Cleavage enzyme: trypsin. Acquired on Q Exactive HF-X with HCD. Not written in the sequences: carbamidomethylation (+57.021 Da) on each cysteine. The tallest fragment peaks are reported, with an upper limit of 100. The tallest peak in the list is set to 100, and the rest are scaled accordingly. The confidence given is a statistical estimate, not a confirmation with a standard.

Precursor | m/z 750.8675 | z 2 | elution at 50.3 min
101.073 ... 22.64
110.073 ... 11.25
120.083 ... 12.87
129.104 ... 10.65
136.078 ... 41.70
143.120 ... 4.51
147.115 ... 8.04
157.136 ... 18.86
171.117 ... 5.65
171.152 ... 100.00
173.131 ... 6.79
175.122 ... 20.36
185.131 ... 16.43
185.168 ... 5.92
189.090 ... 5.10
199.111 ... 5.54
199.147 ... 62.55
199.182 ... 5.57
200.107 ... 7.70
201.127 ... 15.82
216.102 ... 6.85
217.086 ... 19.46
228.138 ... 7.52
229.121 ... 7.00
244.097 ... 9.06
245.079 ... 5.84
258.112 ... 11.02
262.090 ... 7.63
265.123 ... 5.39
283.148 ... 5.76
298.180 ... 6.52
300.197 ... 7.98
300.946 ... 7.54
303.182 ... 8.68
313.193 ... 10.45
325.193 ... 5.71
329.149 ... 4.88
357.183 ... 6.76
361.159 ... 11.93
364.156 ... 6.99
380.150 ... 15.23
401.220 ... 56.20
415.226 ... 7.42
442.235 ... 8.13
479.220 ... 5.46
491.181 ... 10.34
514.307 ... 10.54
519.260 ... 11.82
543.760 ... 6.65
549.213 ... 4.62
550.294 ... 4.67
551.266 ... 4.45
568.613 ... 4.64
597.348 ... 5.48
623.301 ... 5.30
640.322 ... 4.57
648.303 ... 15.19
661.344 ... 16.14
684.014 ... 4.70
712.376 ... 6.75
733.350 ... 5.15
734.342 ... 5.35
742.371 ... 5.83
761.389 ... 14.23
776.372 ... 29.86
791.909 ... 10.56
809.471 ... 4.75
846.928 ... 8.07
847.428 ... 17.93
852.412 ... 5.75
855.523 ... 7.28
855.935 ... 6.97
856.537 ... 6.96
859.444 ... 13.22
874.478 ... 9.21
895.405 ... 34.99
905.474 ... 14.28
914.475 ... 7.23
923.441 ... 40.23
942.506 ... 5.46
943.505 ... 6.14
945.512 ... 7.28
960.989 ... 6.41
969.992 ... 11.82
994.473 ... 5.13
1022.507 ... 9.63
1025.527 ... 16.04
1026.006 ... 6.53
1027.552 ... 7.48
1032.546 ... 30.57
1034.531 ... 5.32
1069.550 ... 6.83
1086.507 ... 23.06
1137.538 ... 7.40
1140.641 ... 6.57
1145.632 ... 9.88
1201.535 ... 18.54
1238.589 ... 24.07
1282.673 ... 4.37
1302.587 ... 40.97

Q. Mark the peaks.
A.
y1 +R 175.122
y3 +PE 401.220
y4 +I 514.307
y5 +M(+15.99) 661.344
y6 +D 776.372
y7 +F 923.441
y8 +Y 1086.507
y8^2+ 543.760
y9 +D 1201.535
y10 +T 1302.587
b2 +VV 199.147
b3 +T 300.197
b4 +D 415.226
y5-CH4SO 597.348
y6-CH4SO 712.376
y7-CH4SO 859.444
y8-CH4SO 1022.507
y9-CH4SO 1137.538
y10-CH4SO 1238.589
a2 171.152
internal TDY 380.150
internal VTDY 479.220
immonium F 120.083
immonium Y 136.078

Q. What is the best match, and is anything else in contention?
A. VVTDYFDM(+15.99)IPER
P(correct): 99%
Also possible: none
Probable second peptide in the scan: LAQEVQGNEHISALIESEQR/3 at m/z 751.06, with b2 185.131, y2 303.182, b3 313.193, b4 442.235, y4 519.260, y5 648.303, y6 761.389, y7 874.478, y8 945.512, y9 1032.546, y10 1145.632